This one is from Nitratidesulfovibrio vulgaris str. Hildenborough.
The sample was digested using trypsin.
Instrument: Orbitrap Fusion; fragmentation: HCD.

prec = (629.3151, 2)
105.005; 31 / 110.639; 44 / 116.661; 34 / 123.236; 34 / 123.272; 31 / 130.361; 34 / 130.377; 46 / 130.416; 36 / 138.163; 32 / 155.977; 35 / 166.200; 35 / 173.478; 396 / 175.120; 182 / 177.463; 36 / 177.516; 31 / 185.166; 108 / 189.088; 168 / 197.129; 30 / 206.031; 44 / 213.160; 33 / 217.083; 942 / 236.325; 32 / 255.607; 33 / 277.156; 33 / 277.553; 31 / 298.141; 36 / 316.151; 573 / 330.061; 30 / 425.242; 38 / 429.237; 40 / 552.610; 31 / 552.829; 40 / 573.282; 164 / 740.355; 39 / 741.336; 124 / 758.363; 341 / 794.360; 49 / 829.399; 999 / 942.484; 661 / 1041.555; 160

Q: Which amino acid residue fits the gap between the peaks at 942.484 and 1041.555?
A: gap=99.071; residue=valine (V); residue mass=99.068

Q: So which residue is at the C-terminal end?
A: R, that is, arginine.

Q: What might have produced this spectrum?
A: SEVIAQGPWDR
Estimated confidence: high, 99%

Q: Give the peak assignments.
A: 829.399 (y7) | 217.083 (b2) | 942.484 (y8) | 316.151 (b3) | 758.363 (y6) | 175.120 (y1) | 189.088 (a2) | 573.282 (y4) | 1041.555 (y9) | 741.336 (y6-NH3) | 185.166 (int(VI-CO)) | 429.237 (b4) | 740.355 (y6-H2O) | 298.141 (b3-H2O) | 213.160 (int(VI))

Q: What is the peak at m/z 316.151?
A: mz=316.151; ion=b3; description=the first 3 residues (SEV), charge 1+

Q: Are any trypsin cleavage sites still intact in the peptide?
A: None were missed.